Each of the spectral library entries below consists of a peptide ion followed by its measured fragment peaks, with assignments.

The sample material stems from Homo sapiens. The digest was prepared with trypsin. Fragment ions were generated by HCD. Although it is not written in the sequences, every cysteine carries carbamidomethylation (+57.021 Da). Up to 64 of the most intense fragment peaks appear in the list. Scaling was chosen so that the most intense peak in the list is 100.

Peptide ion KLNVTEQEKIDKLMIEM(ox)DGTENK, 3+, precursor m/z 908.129
197.166 (47%)
209.094 (16%)
214.119 (18%) <internal NV>
214.192 (11%) <a2>
224.177 (13%) <b2-H2O>
226.119 (25%)
235.172 (10%)
240.134 (19%)
244.131 (25%) <y2-NH3>
258.108 (16%) <internal EQ>
261.157 (85%) <y2>
339.204 (15%) <b3-NH3>
359.158 (17%) <internal TEQ>
396.959 (12%)
427.304 (61%) <a4>
455.303 (17%) <b4>
492.330 (12%)
548.268 (100%) <y5>
649.854 (24%) <b11++>
663.294 (61%) <y6>
685.394 (18%) <b6>
713.891 (24%) <b12++>
746.330 (23%) <y7-CH4SO>
747.023 (15%)
761.440 (49%) <b13-H2O++>
770.444 (52%) <b13++>
810.325 (18%) <y7>
813.456 (19%) <b7>
835.961 (27%) <b14++>
836.450 (25%)
875.378 (68%) <y8-CH4SO>
887.128 (29%)
892.504 (25%) <b15++>
902.463 (17%) <precursor-NH3+++>
903.133 (24%)
939.379 (55%) <y8>
942.502 (58%) <b8>
943.492 (28%)
957.029 (17%) <b16++>
959.554 (17%)
988.467 (64%) <y9-CH4SO>
1052.468 (55%) <y9>
1070.603 (56%) <b9>
1071.589 (22%)
1103.047 (30%)
1119.510 (93%) <y10-CH4SO>
1134.531 (23%) <y19++>
1135.052 (21%)
1183.500 (56%) <y10>
1209.097 (19%)
1215.572 (21%)
1232.591 (66%) <y21-NH3++>
1242.117 (24%)
1266.129 (24%)
1296.602 (27%) <y11>
1298.676 (67%) <b11>
1540.736 (22%)
1589.817 (21%)
2074.993 (17%)
Certainty: high